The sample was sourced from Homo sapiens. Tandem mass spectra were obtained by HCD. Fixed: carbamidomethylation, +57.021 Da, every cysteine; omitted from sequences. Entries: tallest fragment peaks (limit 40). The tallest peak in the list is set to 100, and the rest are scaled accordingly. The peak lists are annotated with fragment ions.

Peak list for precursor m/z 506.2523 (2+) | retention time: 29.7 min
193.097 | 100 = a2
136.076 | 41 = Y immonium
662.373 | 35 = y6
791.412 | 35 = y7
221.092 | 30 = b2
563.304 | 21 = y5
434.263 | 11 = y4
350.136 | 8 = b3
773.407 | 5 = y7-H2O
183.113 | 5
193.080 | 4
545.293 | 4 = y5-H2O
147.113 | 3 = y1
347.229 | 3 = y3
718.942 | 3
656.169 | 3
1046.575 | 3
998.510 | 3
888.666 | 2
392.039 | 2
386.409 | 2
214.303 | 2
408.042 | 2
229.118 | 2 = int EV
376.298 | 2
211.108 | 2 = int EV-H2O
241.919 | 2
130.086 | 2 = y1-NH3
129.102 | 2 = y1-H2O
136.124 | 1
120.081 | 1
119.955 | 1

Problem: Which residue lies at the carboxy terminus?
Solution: K = lysine.

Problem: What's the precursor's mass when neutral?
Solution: 1010.490 Da, obtained as 2 × (m/z − 1.00728).

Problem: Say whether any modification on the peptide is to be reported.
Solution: Modifications to report: none.

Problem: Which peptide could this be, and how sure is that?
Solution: GYEVESSLK
Reliability: 0.99
Next best: none found